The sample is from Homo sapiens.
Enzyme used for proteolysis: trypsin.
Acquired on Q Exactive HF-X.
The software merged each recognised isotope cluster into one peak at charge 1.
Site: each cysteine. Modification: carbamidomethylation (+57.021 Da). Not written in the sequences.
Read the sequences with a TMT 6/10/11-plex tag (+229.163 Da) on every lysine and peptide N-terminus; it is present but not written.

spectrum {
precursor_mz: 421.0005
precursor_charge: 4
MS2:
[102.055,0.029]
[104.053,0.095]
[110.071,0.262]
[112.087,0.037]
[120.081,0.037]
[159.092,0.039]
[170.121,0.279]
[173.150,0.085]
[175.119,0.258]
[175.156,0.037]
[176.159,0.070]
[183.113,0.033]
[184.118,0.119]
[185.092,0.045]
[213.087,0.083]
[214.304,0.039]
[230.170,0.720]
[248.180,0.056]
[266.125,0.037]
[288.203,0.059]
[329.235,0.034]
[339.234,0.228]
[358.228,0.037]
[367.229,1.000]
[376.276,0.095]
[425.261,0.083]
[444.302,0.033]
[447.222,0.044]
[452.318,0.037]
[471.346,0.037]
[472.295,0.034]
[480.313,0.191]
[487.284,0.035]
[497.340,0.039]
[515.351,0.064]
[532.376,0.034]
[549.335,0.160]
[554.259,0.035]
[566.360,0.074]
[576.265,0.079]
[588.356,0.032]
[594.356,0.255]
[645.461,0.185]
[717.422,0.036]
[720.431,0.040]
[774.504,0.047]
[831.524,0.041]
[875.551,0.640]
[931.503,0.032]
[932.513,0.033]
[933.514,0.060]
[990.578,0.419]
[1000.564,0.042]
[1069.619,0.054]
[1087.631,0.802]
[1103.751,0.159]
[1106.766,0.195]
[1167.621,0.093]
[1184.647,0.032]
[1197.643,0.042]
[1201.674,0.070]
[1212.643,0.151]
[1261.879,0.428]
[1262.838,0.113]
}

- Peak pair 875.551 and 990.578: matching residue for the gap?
  For a gap of 115.027, the match is aspartate (D), with residue mass 115.027.

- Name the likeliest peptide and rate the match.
  HLNPDTELKR (0.99)

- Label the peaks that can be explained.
  367.229 is b(1); 1087.631 is y(7); 230.170 is whole tag; 875.551 is y(5); 990.578 is y(6); 110.071 is H immonium; 175.119 is y(1); 594.356 is b(3); 339.234 is a(1); 480.313 is b(2); 645.461 is y(3); 184.118 is b(1)++; 213.087 is int PD; 566.360 is a(3); 1201.674 is y(8); 515.351 is y(2)-NH3; 1069.619 is y(7)-H2O; 774.504 is y(4); 185.092 is int PD-CO; 112.087 is R-NH3 immonium; 471.346 is int LK; 452.318 is a(2); 487.284 is y(6)-NH3++; 532.376 is y(2); 1184.647 is y(8)-NH3; 102.055 is E immonium

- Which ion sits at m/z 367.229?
  That's b(1) at m/z 367.229, in other words the first residue (H), charge 1+.